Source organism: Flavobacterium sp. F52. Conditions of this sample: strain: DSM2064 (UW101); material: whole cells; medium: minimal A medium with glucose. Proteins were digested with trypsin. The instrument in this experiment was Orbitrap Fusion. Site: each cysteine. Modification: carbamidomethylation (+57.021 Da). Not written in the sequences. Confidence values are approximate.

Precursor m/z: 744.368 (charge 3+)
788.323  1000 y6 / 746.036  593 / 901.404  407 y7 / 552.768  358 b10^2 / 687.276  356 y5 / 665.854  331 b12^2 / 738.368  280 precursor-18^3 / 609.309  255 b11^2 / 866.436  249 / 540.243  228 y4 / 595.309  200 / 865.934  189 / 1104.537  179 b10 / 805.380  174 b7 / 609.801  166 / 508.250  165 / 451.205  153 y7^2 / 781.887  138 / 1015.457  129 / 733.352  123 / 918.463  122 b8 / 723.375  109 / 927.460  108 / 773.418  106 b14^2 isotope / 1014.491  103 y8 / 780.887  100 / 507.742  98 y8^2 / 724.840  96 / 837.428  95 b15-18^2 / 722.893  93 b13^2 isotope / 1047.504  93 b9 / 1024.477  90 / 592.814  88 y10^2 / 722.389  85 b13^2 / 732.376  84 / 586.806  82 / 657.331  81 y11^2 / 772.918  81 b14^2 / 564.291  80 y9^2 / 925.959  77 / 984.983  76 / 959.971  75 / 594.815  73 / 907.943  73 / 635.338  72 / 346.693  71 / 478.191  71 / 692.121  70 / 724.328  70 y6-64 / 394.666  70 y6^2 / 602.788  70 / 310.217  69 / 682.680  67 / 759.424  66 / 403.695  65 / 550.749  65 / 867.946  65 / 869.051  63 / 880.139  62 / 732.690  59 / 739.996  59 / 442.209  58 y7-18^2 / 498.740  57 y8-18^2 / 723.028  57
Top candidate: IHNPDLDIEGLLLTM(+15.99)YDSR
Confidence in the match: almost certain, 99%
Also possible: none
Modified residues: oxidation on M15 | Calculated mass: 2230.0940 Da | Intensity explained: 56% | Bonds covered: 9 of 18 | Measured neutral mass: 2230.082 Da